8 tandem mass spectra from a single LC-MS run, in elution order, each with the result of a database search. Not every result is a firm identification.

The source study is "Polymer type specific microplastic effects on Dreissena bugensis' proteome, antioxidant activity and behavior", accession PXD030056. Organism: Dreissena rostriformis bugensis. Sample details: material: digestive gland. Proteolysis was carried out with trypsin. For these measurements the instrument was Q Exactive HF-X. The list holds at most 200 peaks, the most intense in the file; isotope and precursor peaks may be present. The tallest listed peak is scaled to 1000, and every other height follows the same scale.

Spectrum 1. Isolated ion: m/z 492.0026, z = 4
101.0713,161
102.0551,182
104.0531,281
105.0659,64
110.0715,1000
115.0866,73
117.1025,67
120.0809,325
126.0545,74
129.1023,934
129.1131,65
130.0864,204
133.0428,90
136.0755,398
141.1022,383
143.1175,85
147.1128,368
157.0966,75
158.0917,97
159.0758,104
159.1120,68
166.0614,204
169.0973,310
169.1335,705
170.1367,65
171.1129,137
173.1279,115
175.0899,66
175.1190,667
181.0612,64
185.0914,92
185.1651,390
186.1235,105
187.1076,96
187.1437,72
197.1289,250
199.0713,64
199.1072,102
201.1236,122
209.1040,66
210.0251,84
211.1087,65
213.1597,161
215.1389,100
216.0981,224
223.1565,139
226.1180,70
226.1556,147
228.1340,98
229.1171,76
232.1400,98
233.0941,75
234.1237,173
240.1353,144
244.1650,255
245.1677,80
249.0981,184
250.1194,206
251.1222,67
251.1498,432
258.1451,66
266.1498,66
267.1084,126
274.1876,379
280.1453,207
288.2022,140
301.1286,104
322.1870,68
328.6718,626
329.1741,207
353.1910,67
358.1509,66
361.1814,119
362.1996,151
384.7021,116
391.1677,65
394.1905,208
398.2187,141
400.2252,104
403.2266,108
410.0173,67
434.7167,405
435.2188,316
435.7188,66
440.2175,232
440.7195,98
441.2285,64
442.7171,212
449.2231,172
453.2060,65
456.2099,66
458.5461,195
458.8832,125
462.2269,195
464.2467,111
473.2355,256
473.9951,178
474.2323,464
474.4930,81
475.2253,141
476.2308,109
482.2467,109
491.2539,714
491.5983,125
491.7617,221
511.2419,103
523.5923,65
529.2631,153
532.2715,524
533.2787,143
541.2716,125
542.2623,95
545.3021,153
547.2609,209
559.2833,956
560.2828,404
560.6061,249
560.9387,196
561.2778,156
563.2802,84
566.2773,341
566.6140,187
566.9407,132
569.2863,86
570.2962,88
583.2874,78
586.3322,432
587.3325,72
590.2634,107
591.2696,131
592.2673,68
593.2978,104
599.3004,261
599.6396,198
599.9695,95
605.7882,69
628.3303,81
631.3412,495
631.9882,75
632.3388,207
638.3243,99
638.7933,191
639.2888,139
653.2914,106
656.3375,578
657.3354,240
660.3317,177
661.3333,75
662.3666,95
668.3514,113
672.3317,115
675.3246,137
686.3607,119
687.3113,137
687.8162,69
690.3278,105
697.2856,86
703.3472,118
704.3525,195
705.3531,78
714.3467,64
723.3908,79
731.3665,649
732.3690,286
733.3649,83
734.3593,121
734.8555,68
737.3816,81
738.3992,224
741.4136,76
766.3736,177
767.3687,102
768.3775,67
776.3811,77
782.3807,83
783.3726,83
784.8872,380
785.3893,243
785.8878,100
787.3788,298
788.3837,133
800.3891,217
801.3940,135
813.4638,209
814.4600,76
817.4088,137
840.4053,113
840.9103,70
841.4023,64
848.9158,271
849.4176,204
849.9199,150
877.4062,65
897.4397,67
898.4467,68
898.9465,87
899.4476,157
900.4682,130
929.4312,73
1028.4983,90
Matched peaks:
102.0551	imm. E
110.0715	imm. H
129.1131	imm. R
141.1022	a2
158.0917	y1-17
169.0973	b2
175.1190	y1
274.1876	y2
384.7021	y6^2
403.2266	y3
440.2175	y7-18^2
440.7195	y7-18^2 M+1
449.2231	y7^2
523.5923	y13^3
532.2715	y4
533.2787	y4 M+1
599.3004	b6
605.7882	y10^2
631.3412	y5
631.9882	y16^3
632.3388	y5 M+1
675.3246	y11-17^2
734.3593	y12^2
734.8555	y12^2 M+1
737.3816	b7-18
776.3811	y13-17^2
784.8872	y13^2
785.3893	y13^2 M+1
785.8878	y13^2 M+2
840.4053	y14-18^2
840.9103	y14-18^2 M+1
897.4397	y7
898.4467	y7 M+1
898.9465	y15^2
899.4476	y15^2 M+1
Candidates:
- APVETTRPTDEHVEEVR (prob. 90%)
Modified residues: none | Elemental formula: C82H133N25O31 | Intensity explained: 21% | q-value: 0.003 | Precursor neutral mass: 1963.981 Da | Specificity: one end was not made by the enzyme | Residues the ladder does not order: V3-E4, P8-D10

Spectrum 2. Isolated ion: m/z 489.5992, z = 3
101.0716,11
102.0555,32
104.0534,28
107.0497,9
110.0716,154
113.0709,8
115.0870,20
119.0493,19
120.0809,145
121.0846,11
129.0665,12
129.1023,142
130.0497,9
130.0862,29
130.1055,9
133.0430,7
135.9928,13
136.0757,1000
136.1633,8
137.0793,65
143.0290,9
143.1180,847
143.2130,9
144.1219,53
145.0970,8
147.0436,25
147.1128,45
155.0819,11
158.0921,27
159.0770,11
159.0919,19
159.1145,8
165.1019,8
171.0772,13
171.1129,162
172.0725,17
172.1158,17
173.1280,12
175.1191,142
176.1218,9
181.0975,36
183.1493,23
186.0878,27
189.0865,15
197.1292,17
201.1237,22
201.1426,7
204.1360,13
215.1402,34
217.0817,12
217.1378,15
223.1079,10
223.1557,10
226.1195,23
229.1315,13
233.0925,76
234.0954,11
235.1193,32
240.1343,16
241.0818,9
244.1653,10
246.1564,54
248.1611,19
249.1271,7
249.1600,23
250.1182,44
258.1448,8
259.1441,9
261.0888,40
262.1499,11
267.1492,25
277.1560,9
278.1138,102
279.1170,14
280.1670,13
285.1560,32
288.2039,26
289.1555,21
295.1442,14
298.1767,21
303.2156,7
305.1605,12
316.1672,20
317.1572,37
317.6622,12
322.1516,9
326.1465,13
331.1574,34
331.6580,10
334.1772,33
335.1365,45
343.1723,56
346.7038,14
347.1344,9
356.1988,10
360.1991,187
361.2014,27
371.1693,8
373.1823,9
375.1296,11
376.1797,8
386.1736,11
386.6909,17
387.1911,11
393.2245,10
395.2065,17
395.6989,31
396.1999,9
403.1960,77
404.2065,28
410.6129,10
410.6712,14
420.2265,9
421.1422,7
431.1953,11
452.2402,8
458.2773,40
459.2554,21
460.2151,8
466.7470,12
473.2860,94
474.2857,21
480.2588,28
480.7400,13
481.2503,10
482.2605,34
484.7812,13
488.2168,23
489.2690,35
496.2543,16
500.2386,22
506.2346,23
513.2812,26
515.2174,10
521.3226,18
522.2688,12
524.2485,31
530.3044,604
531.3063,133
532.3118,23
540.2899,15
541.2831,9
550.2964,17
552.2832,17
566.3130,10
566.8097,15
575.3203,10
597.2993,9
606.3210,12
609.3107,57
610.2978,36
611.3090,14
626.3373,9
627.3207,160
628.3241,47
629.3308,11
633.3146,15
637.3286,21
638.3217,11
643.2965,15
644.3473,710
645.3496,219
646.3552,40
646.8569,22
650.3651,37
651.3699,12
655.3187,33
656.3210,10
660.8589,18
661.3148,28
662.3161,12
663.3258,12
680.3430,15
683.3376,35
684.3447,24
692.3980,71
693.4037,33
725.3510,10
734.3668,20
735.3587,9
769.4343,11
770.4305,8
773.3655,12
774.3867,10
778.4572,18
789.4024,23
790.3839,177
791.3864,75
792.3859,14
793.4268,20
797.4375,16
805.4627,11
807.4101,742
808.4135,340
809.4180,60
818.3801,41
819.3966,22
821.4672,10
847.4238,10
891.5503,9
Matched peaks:
110.0716	imm. H
120.0809	imm. F
121.0846	imm. F M+1
129.1023	y1-18
130.0862	y1-17
130.1055	y1-18 M+1
147.1128	y1
235.1193	b2
248.1611	y2
298.1767	y5^2
322.1516	b6-18^2
331.1574	b6^2
331.6580	b6^2 M+1
346.7038	y6^2
482.2605	y4
489.2690	prec^3
496.2543	a5
506.2346	b5-18
524.2485	b5
633.3146	a6
643.2965	b6-18
661.3148	b6
662.3161	b6 M+1
692.3980	y6
693.4037	y6 M+1
774.3867	b7
Candidates:
- HPTSTHLPLSFTK at M+1 (prob. 80%)
Precursor neutral mass: 1465.776 Da (M+1 peak)

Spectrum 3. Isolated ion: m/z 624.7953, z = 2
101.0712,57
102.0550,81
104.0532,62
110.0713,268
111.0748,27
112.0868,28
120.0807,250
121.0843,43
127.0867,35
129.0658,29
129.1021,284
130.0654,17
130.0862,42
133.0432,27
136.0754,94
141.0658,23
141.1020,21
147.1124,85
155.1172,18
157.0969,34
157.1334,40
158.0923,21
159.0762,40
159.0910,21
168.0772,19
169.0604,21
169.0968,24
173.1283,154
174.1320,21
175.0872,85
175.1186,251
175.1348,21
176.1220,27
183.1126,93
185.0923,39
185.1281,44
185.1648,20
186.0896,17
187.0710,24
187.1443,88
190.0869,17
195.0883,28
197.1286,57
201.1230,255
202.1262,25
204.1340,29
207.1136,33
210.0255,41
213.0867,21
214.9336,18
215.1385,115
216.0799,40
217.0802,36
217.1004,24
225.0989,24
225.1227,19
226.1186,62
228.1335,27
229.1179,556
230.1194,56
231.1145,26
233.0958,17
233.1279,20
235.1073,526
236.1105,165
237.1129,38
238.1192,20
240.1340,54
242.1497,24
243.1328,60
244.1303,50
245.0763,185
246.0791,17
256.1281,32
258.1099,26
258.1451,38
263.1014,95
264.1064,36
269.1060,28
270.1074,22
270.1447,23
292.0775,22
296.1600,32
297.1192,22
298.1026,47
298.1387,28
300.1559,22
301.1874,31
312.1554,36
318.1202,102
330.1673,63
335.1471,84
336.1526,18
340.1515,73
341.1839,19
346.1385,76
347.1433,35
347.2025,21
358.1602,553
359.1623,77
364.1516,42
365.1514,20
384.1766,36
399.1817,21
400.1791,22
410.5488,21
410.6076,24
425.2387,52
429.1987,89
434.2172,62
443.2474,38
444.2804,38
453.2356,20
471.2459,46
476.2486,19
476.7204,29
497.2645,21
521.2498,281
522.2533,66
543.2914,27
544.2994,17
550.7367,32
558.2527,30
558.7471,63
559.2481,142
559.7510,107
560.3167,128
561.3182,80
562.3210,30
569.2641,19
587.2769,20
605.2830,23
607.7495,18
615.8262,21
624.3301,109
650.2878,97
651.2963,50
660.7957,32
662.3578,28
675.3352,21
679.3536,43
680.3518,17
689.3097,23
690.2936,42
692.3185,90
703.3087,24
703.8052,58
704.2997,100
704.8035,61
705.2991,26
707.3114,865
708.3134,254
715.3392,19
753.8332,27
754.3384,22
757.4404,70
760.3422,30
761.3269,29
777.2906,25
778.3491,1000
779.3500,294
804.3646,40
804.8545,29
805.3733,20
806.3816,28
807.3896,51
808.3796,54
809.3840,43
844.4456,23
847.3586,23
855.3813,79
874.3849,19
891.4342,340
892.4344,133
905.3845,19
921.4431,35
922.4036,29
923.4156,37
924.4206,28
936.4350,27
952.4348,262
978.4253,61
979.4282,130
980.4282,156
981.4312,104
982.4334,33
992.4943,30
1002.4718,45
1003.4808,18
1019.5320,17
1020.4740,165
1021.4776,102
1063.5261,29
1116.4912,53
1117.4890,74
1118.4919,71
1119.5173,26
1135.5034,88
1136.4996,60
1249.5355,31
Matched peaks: none made
Candidates: no peptide assigned
Precursor neutral mass: 1247.576 Da

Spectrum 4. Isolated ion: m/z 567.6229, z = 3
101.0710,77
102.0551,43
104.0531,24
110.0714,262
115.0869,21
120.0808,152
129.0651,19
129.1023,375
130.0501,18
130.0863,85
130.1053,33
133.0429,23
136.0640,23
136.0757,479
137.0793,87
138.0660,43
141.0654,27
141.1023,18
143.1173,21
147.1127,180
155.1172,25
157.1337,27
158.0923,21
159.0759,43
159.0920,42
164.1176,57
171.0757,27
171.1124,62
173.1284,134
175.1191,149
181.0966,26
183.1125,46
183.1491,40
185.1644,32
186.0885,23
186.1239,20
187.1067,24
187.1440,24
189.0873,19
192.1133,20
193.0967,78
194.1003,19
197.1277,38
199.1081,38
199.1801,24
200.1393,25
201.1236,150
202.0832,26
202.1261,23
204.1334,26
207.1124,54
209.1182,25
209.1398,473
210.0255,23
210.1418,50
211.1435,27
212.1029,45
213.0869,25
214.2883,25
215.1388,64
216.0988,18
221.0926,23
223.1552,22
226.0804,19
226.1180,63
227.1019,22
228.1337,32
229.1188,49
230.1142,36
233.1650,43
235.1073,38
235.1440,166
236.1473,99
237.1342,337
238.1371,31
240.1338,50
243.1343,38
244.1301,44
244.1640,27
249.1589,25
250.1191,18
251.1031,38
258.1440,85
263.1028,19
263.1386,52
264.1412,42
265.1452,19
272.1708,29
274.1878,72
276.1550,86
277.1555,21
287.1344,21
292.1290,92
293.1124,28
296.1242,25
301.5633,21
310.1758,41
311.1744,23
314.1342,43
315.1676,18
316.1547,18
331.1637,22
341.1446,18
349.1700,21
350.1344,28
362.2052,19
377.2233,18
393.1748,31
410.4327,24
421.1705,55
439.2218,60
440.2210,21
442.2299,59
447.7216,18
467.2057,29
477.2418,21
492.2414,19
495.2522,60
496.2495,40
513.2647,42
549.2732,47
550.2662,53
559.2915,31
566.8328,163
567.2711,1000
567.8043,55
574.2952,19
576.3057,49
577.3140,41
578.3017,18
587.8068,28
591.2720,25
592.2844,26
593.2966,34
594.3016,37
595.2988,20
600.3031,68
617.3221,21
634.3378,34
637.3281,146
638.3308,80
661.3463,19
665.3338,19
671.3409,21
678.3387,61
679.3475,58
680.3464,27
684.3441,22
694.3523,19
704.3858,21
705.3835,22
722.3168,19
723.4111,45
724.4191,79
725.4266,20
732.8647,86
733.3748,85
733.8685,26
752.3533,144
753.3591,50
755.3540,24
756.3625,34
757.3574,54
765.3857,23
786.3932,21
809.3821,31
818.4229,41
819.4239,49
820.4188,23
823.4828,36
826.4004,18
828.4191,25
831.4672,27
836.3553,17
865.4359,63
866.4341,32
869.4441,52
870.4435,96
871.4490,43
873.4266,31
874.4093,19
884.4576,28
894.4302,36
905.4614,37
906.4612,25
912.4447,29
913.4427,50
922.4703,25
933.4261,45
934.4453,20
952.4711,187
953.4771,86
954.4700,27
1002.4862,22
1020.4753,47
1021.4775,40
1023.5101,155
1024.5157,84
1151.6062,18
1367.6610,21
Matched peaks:
102.0551	imm. E
110.0714	imm. H
120.0808	imm. F
158.0923	y1-17
175.1191	y1
209.1182	b4-18^2
209.1398	a2
210.1418	a2 M+1
237.1342	b2
238.1371	b2 M+1
287.1344	y2-17
296.1242	internal-PTD-18
314.1342	internal-PTD
315.1676	internal-DKA
331.1637	b6-17^2
350.1344	internal-DSF
442.2299	internal-PTDK
513.2647	internal-PTDKA
550.2662	b5
576.3057	y10^2
637.3281	y5
638.3308	y5 M+1
684.3441	y12^2
732.8647	y13^2
752.3533	y6
753.3591	y6 M+1
755.3540	b14-17^2
818.4229	b8-18
865.4359	y7
866.4341	y7 M+1
952.4711	y8
953.4771	y8 M+1
1023.5101	y9
1024.5157	y9 M+1
1151.6062	y10
1367.6610	y12
Candidates:
- HVPTDKASIDSFVER (prob. 99%)
Modified residues: none | Elemental formula: C74H117N21O25 | Intensity explained: 28% | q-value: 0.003 | Precursor neutral mass: 1699.847 Da | Specificity: one end was not made by the enzyme | Residues the ladder does not order: H1-V2, T4-D5, S11-E14

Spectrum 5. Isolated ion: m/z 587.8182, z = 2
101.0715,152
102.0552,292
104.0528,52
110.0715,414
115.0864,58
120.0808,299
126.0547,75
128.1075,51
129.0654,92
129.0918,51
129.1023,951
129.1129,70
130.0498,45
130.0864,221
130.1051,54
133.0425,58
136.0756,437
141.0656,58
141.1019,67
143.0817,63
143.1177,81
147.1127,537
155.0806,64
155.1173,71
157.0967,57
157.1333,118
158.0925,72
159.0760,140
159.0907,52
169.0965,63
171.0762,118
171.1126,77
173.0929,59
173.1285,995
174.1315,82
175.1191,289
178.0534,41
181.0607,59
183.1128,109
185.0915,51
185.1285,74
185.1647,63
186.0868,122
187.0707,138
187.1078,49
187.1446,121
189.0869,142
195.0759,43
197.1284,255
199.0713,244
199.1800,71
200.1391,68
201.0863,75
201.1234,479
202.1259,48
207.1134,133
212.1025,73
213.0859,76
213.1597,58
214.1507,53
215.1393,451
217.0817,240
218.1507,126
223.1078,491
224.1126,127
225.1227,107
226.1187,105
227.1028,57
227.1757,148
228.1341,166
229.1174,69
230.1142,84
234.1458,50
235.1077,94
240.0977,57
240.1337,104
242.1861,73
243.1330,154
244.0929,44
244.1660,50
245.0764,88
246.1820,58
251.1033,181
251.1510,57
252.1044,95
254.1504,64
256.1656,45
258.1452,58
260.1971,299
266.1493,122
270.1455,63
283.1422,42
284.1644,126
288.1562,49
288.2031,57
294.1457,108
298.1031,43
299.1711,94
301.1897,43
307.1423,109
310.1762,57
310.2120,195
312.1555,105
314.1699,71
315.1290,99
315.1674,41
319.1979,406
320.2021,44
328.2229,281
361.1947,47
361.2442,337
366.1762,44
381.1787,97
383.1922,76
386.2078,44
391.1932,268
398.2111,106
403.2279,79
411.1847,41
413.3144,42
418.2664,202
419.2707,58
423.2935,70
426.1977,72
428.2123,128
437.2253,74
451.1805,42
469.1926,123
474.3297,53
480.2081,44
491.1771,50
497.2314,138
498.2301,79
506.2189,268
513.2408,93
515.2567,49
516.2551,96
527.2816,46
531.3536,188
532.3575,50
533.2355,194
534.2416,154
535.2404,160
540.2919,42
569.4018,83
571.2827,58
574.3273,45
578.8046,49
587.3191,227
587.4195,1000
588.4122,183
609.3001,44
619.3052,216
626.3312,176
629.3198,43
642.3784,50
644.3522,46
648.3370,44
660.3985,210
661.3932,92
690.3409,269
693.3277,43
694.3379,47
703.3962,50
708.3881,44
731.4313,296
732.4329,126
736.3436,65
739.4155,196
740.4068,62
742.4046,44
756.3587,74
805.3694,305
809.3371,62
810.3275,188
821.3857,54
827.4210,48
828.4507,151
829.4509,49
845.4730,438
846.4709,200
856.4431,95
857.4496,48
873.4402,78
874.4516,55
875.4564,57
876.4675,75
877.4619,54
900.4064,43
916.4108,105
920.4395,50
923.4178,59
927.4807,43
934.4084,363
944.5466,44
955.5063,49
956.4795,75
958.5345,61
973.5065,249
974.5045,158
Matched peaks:
110.0715	imm. H
120.0808	imm. F
129.1023	y1-18
130.0864	y1-17
147.1127	y1
173.1285	a2
174.1315	a2 M+1
183.1128	b2-18
201.1234	b2
202.1259	b2 M+1
270.1455	b3-18
288.1562	b3
398.2111	y3
513.2408	y4
578.8046	prec-17^2
587.3191	prec^2
609.3001	y5-17
626.3312	y5
661.3932	b6
739.4155	y6
873.4402	b8-17
955.5063	y8-18
956.4795	y8-17
973.5065	y8
974.5045	y8 M+1
Candidates:
- TVSFLIDNHK at M+1 (prob. 90%)
- LTDQGETVALK (prob. 5%)
More than one sequence is compatible with the scan.
Modified residues: none | Elemental formula: C53H84N14O16 | Intensity explained: 23% | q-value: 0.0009 | Precursor neutral mass: 1173.622 Da (M+1 peak) | Residues the ladder does not order: T1-V2, N8-H9

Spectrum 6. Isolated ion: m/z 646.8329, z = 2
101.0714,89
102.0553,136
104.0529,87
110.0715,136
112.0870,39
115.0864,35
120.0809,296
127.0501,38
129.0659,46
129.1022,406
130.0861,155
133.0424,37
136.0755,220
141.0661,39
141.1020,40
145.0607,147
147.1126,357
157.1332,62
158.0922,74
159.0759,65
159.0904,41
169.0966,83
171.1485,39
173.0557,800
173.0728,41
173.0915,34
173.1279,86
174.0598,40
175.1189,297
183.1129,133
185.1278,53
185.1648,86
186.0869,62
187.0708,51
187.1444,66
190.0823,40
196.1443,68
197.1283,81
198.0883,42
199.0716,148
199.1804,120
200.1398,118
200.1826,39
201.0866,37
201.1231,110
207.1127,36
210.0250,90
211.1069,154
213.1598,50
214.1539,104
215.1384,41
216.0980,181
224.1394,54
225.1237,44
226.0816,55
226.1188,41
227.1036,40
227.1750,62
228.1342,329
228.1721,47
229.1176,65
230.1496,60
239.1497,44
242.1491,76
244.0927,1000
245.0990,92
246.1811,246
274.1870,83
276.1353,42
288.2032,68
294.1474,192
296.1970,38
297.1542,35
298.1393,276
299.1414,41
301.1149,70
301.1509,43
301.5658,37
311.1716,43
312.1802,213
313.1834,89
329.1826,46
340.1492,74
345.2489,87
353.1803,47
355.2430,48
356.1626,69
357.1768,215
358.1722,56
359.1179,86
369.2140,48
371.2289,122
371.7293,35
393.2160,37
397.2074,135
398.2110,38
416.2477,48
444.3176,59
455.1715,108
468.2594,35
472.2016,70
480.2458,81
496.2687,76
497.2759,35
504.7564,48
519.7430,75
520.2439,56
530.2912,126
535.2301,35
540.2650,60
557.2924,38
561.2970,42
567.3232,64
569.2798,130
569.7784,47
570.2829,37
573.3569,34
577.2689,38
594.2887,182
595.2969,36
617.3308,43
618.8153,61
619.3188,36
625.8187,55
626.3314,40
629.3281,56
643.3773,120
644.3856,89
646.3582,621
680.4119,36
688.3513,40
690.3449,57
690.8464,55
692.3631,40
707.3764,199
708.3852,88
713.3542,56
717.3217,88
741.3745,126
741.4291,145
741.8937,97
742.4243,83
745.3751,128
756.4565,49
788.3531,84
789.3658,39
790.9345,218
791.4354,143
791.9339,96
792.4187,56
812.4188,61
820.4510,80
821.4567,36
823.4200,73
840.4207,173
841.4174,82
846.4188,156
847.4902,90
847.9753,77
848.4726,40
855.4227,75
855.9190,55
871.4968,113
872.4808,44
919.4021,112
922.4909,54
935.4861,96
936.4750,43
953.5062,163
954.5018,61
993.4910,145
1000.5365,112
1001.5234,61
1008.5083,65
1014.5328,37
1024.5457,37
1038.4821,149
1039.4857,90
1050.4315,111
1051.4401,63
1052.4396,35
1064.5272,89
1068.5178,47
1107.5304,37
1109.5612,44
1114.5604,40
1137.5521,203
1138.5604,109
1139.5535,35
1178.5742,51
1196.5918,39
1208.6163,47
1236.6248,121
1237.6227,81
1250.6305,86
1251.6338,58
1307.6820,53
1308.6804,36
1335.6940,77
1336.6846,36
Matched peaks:
102.0553	imm. E
104.0529	imm. M
129.1022	y1-18
130.0861	y1-17
147.1126	y1
200.1398	a2
211.1069	b2-17
228.1342	b2
230.1496	y2-64
276.1353	y2-18
294.1474	y2
329.1826	a3
340.1492	b3-17
357.1768	b3
393.2160	y3
416.2477	y4-64
455.1715	b4-17
472.2016	b4
480.2458	y4
530.2912	y5-64
577.2689	y5-17
594.2887	y5
595.2969	y5 M+1
643.3773	y6-64
644.3856	y6-64 M+1
690.3449	y6-17
707.3764	y6
708.3852	y6 M+1
756.4565	y7-64
812.4188	b7
820.4510	y7
821.4567	y7 M+1
935.4861	y8
1064.5272	y9
1178.5742	y10
Candidates:
- LNEDLLNSVM(ox)K at M+1 (prob. 99%)
Modified residues: oxidation on M10 | Elemental formula: C54H94N14O20S | Intensity explained: 22% | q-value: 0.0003 | Precursor neutral mass: 1291.651 Da (M+1 peak) | Residues the ladder does not order: none

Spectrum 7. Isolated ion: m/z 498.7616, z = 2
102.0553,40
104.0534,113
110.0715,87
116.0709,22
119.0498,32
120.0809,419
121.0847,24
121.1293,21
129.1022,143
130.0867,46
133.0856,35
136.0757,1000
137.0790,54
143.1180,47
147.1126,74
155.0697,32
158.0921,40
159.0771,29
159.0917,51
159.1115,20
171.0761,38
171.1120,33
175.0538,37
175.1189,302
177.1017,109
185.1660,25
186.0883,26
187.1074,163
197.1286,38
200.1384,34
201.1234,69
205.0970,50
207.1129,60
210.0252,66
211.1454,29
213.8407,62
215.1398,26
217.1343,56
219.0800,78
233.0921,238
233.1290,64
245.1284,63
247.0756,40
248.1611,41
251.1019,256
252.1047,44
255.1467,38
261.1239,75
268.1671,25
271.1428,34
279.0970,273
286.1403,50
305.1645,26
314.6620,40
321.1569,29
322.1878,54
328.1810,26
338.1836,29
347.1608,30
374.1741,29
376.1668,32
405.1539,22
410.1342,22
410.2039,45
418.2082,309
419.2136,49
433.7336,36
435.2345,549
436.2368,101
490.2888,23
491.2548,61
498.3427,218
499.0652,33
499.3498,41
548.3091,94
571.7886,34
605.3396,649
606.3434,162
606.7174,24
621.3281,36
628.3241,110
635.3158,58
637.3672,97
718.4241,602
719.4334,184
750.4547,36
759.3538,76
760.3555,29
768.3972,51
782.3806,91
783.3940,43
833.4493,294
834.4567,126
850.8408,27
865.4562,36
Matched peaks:
136.0757	imm. Y
137.0790	imm. Y M+1
143.1180	internal-LG-28
158.0921	y1-17
171.1120	internal-LG
175.1189	y1
211.1454	internal-LP
233.1290	internal-PY-28
251.1019	a2
252.1047	a2 M+1
261.1239	internal-PY
268.1671	internal-GLP
279.0970	b2
286.1403	internal-DLG
321.1569	y2-17
338.1836	y2
374.1741	b3-18
418.2082	y3-17
419.2136	y3-17 M+1
435.2345	y3
436.2368	y3 M+1
605.3396	y5
606.3434	y5 M+1
718.4241	y6
719.4334	y6 M+1
833.4493	y7
834.4567	y7 M+1
Candidates:
- YDLGLPYR (prob. 99%)
Modified residues: none | Elemental formula: C47H69N11O13 | Intensity explained: 57% | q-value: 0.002 | Precursor neutral mass: 995.509 Da | Specificity: one end was not made by the enzyme | Residues the ladder does not order: G4-L5

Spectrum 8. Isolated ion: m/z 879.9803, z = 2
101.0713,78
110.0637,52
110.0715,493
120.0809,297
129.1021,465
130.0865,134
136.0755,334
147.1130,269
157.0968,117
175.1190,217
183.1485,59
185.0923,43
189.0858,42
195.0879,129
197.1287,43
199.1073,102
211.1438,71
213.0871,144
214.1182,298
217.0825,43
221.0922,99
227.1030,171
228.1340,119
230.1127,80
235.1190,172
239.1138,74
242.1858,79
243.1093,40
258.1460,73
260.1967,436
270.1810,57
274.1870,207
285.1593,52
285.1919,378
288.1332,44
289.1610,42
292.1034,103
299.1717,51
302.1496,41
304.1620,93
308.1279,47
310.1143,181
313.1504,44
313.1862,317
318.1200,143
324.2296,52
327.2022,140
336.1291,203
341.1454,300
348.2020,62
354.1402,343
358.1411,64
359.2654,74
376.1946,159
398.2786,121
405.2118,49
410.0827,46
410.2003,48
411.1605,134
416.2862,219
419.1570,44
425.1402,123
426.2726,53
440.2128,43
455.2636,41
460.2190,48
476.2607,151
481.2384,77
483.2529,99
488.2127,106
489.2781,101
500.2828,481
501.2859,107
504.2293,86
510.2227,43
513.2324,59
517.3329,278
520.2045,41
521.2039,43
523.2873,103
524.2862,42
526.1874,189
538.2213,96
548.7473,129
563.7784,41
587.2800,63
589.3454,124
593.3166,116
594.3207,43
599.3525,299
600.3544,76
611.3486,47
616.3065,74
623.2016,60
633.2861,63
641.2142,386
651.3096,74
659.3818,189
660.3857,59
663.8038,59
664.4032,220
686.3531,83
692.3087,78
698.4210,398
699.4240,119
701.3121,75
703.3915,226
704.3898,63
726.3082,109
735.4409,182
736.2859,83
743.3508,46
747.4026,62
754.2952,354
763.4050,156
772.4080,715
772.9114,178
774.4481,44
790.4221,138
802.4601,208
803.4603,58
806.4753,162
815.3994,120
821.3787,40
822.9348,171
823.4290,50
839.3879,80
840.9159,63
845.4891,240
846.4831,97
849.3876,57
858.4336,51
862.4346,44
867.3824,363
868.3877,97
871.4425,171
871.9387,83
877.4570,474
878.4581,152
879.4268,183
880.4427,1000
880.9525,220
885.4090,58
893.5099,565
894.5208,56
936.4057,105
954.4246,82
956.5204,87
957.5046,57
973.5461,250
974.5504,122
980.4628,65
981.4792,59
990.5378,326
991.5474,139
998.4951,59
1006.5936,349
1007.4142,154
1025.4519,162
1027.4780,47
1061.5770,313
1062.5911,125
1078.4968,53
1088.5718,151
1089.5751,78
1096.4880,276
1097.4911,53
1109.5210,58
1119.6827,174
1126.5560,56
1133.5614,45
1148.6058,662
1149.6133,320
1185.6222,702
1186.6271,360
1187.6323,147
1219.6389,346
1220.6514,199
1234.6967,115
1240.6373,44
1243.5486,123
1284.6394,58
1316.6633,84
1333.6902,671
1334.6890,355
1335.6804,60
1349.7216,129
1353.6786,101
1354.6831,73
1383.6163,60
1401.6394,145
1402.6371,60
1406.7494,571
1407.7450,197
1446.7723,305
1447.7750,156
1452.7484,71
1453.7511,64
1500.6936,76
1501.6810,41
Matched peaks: none made
Candidates: unidentified
Precursor neutral mass: 1757.946 Da